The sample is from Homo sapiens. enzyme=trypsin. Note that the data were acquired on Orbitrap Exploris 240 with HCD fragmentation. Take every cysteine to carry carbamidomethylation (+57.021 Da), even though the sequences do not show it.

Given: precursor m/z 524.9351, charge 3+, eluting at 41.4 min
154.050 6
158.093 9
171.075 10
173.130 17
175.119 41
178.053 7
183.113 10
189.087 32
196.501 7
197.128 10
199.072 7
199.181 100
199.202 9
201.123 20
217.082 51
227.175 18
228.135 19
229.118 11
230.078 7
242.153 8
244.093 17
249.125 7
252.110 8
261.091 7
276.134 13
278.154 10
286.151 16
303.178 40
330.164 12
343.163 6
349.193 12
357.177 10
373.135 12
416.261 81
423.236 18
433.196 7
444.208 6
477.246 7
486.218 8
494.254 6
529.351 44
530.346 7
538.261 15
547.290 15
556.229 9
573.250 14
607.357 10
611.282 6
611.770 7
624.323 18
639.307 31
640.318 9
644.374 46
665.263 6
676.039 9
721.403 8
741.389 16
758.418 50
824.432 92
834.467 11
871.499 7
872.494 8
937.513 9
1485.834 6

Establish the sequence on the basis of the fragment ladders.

Given a precursor m/z of 524.9351 and a charge of 3+, the neutral mass equals 1571.783 Da.

Stepping through the y ions from the C-terminus, beginning from water plus a proton (19.018):
y1 175.119: +156.101 = R
y2 303.178: +128.059 = Q
y3 416.261: +113.083 = L/I
y4 529.351: +113.090 = L/I
y5 644.374: +115.023 = D
y6 758.418: +114.044 = N
y7 871.499: +113.081 = L/I
Taking the last y ion from MH+ leaves 701.29 = an open gap

b ions: N-terminus first, starting mass one proton (1.007):
b2 217.082: +216.075 = a gap that may be D + T, or E + S (this step gives no order)
b3 330.164: +113.082 = L/I
b4 444.208: +114.044 = N
b5 573.250: +129.042 = E

Given the precursor mass, the b ion at 573.250 and the y ion at 871.499 break bonds that are 129.05 apart: E

That gives [gap 216.075]LNEELNDLLQR; these steps do not settle the rest. Each L may be isoleucine.

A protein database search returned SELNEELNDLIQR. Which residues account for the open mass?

The gap of 216.075 is SE, calculated 216.075.
The peptide's calculated mass is 1571.779 Da.

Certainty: 0.99
What each peak is: 199.181 -> int LI-CO, 416.261 -> y3, 217.082 -> b2, 758.418 -> y6, 644.374 -> y5, 529.351 -> y4, 175.119 -> y1, 303.178 -> y2, 189.087 -> a2, 201.123 -> int DL-CO, 228.135 -> int LN, 227.175 -> int LI, 244.093 -> int NE, 286.151 -> y2-NH3, 741.389 -> y6-NH3, 573.250 -> b5, 373.135 -> int NEE, 330.164 -> b3, 229.118 -> int DL, 357.177 -> int ELN, 556.229 -> b5-NH3, 158.093 -> y1-NH3, 486.218 -> int ELNE, 871.499 -> y7, 199.072 -> b2-H2O, 230.078 -> int ND, 444.208 -> b4, 343.163 -> int LND